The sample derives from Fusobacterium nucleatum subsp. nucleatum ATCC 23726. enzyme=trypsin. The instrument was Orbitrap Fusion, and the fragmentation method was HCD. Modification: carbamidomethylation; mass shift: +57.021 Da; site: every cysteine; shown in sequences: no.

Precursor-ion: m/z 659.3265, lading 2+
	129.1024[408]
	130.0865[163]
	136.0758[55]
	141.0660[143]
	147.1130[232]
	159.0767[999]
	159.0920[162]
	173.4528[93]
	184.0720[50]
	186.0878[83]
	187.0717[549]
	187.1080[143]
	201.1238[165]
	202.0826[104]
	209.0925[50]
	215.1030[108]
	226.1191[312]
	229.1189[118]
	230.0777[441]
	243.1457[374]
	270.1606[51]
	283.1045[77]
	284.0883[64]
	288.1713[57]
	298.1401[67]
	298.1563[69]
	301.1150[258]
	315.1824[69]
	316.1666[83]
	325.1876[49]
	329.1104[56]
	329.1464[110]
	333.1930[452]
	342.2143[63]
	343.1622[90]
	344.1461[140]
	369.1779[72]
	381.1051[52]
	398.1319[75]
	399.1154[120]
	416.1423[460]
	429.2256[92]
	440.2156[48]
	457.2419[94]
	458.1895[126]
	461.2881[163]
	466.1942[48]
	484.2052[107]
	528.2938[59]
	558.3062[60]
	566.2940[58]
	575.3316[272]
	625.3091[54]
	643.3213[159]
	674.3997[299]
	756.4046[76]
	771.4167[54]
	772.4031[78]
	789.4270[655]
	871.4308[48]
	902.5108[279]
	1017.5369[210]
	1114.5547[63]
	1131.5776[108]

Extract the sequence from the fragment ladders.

With m/z 659.3265 and charge 2+, the precursor has a neutral mass of 1316.638 Da.

From a start of water plus a proton (19.018), the y ions read from the C-terminal end:
y1 147.1130: +128.0952 = K
y2 333.1930: +186.0800 = W
y3 461.2881: +128.0951 = K
y4 575.3316: +114.0435 = N
y5 674.3997: +99.0681 = V
y6 789.4270: +115.0273 = D
y7 902.5108: +113.0838 = L/I
y8 1017.5369: +115.0261 = D
y9 1131.5776: +114.0407 = N
From the final y ion to the whole peptide (MH+): 186.07 = a gap that could be W, or A + D, or E + G

Here is the b series, read from the N-terminus and starting from a proton (1.007):
b ion 187.0717: +186.0644 = a gap that could be W, or A + D, or E + G
b ion 301.1150: +114.0433 = N
b ion 416.1423: +115.0273 = D

Partial sequence: <gap 186.0644>NDLDVNKWK. Each L may be isoleucine.

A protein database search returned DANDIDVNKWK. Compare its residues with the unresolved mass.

186.0644 Da is DA, whose residues add up to 186.064.
Calculated mass 1316.636 Da; observed 1316.638 Da.

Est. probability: 0.99
Marked peaks:
147.1130: y1
333.1930: y2
461.2881: y3
575.3316: y4
674.3997: y5
789.4270: y6
902.5108: y7
1017.5369: y8
1131.5776: y9
566.2940: y9^2+
187.0717: b2
301.1150: b3
416.1423: b4
129.1024: y1-H2O
130.0865: y1-NH3
315.1824: y2-H2O
316.1666: y2-NH3
558.3062: y4-NH3
771.4167: y6-H2O
772.4031: y6-NH3
1114.5547: y9-NH3
283.1045: b3-H2O
284.0883: b3-NH3
398.1319: b4-H2O
399.1154: b4-NH3
159.0767: a2
186.0878: internal AN
187.1080: internal DV-CO
201.1238: internal DI-CO
202.0826: internal ND-CO
215.1030: internal DV
229.1189: internal DI
230.0777: internal ND
243.1457: internal NK
329.1464: internal DVN
342.2143: internal VNK
343.1622: internal NDI
344.1461: internal DID
429.2256: internal NKW
457.2419: internal DVNK
458.1895: internal NDID
528.2938: internal VNKW
159.0920: Imm-W